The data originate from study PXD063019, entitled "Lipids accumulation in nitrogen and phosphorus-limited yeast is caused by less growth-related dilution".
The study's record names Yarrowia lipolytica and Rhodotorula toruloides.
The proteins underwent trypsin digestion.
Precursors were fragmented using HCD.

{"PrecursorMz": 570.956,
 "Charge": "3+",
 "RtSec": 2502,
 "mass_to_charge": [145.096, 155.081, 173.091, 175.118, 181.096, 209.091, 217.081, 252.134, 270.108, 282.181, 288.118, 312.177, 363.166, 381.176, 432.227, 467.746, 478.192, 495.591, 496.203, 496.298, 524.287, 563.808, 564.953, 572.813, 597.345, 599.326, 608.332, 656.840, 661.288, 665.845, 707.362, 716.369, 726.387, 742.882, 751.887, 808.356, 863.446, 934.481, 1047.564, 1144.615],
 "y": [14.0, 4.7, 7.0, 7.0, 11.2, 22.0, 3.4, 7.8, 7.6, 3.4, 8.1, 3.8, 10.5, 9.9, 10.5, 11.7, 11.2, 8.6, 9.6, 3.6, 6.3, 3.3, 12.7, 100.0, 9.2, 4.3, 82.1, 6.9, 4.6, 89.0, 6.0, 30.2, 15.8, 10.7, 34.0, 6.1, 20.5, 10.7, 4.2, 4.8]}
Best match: (pyro)-QPATDAPLAHETAIHR
Confidence: confident, 99%
Runners-up: nothing close
Formula: C74H115N23O24; Calculated monoisotopic mass: 1709.8485 Da; Cleavages seen: 13 of 15; Order not fixed by the main ion series: Q1-P2, A13-I14
Assignments: 175.12 (y1+), 312.18 (y2+), 496.30 (y4+), 597.35 (y5+), 726.39 (y6+), 863.45 (y7+), 432.23 (y7++), 934.48 (y8+), 467.75 (y8++), 1047.56 (y9+), 524.29 (y9++), 1144.62 (y10+), 572.81 (y10++), 608.33 (y11++), 665.85 (y12++), 716.37 (y13++), 751.89 (y14++), 209.09 (b2+), 381.18 (b4+), 496.20 (b5+), 563.81 (y10-H2O++), 599.33 (y11-H2O++), 656.84 (y12-H2O++), 707.36 (y13-H2O++), 742.88 (y14-H2O++), 363.17 (b4-H2O+), 478.19 (b5-H2O+), 181.10 (a2+), 252.13 (a3+), 564.95 (prec-H2O+++), 145.10 (internal-AT-CO), 155.08 (internal-AT-H2O), 173.09 (internal-AT), 217.08 (internal-TD), 270.11 (internal-ATD-H2O), 282.18 (internal-APL), 288.12 (internal-ATD)